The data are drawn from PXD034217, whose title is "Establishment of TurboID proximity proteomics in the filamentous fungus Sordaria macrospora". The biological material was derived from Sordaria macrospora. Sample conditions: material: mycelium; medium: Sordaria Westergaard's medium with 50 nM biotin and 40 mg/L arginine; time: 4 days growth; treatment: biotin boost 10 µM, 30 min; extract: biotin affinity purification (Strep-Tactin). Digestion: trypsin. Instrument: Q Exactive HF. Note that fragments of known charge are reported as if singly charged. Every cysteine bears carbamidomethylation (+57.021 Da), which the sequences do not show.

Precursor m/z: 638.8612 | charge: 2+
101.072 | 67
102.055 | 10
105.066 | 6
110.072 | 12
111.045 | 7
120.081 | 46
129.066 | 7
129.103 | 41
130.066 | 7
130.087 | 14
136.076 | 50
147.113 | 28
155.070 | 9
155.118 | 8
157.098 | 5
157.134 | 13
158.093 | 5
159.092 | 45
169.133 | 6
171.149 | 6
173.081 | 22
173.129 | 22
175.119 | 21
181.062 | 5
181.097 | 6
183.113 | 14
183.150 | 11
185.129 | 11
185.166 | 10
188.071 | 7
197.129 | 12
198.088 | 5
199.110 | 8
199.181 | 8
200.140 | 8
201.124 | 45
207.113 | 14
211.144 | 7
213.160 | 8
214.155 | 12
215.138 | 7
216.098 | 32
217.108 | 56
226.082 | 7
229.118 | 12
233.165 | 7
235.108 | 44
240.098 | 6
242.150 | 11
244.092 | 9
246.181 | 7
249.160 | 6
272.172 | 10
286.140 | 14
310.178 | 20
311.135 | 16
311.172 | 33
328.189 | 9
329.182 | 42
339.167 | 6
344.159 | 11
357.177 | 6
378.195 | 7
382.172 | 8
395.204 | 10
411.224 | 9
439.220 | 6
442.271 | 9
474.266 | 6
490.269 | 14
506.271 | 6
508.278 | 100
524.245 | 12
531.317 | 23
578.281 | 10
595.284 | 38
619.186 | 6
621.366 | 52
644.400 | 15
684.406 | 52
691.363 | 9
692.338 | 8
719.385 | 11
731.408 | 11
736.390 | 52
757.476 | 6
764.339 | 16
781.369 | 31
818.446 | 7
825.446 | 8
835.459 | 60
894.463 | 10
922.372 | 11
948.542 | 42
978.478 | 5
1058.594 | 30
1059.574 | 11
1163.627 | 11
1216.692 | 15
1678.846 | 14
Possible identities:
1. LSQLVDLPTYK	firm, 99%
Modifications: none
Monoisotopic mass: 1275.7075 Da
Mass error: +0.3 ppm
Share of listed intensity explained: 44%
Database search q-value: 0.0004
Species: Sordaria macrospora
Precursor neutral mass: 1275.708 Da
Residues the ladder does not order: none
Ion assignments: imm. Q 101.072, y(1)-H2O 129.103, y(1)-NH3 130.087, imm. Y 136.076, y(1) 147.113, a(2) 173.129, b(2)-H2O 183.113, b(2) 201.124, y(2) 310.178, b(3)-H2O 311.172, internal LVD 328.189, b(3) 329.182, y(3) 411.224, b(4) 442.271, y(4)-H2O 490.269, y(4) 508.278, y(5) 621.366, y(6) 736.390, y(7) 835.459, y(8) 948.542, y(9)-H2O 1058.594, y(9)-NH3 1059.574, y(10) 1163.627